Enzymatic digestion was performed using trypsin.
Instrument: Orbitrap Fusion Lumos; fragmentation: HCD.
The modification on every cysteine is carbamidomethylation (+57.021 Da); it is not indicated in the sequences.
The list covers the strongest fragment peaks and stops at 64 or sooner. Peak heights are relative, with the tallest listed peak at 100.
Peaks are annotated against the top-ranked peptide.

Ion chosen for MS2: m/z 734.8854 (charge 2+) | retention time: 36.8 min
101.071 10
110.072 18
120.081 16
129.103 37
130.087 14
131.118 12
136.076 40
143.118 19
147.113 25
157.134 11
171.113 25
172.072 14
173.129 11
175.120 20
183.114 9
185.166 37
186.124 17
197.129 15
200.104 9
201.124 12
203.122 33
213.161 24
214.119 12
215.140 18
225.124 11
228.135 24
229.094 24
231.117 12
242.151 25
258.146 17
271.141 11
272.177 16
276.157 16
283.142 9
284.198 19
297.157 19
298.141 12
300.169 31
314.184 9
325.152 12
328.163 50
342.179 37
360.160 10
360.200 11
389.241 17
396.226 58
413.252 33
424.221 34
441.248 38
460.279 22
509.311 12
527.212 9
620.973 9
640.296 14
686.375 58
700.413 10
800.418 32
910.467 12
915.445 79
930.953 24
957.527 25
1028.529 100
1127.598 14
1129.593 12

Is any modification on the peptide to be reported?
No modification to report.

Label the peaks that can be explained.
- y1-18, 129.10
- y1-17, 130.09
- a2, 143.12
- y1, 147.11
- b2, 171.11
- GN internal, 172.07
- VI-28 internal, 185.17
- NV-28 internal, 186.12
- VI internal, 213.16
- NV internal, 214.12
- b3, 228.14
- GGN internal, 229.09
- y2-18, 258.15
- GNV internal, 271.14
- y2, 276.16
- PEA internal, 298.14
- a4, 314.18
- b4-17, 325.15
- GGNV internal, 328.16
- b4, 342.18
- y3, 389.24
- a5, 413.25
- b5-17, 424.22
- b5, 441.25
- y4, 460.28
- y6, 686.38
- y7, 800.42
- y8, 915.45
- y9, 1028.53
- y10, 1127.60

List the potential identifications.
IGGNVIDNPEALEK
Estimated confidence: secure, 99%

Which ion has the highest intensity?
m/z 1028.529 corresponds to y9, i.e. the last 9 residues (IDNPEALEK), charge 1+.